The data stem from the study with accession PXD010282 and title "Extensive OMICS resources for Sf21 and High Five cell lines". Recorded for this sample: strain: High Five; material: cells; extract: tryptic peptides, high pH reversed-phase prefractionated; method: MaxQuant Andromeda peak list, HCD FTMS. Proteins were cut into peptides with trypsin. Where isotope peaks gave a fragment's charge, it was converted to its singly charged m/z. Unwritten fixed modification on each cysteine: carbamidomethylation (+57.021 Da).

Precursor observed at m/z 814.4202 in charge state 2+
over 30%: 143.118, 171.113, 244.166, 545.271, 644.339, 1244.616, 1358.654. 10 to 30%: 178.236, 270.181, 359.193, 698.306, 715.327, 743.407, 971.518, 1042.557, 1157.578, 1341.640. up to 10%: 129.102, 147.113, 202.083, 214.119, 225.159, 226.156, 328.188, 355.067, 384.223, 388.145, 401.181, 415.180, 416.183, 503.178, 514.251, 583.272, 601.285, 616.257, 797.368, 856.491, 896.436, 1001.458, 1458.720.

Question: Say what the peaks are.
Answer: [(244.166, "y2"), (171.113, "b2"), (1358.654, "y12"), (1244.616, "y11"), (545.271, "y4"), (644.339, "y5"), (143.118, "a2"), (1157.578, "y10"), (971.518, "y8"), (1042.557, "y9"), (743.407, "y6"), (270.181, "b3"), (359.193, "y3"), (1341.640, "y12-17"), (214.119, "int. VN"), (226.156, "y2-18"), (129.102, "y1-18"), (147.113, "y1"), (856.491, "y7"), (328.188, "int. DLV"), (401.181, "int. VWD"), (202.083, "int. NS"), (384.223, "b4"), (415.180, "int. DADL"), (388.145, "int. NSDA")]

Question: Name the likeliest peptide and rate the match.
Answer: VAVNSDADLVVWDPK
Chance of being right: 99%
Could also be: n/a

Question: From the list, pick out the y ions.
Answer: y1, y2, y3, y4, y5, y6, y7, y8, y9, y10, y11 and y12.

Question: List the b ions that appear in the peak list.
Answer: b2, b3 and b4.

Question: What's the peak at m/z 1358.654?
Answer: Assignment for m/z 1358.654: y12, i.e. the last 12 residues (NSDADLVVWDPK), charge 1+.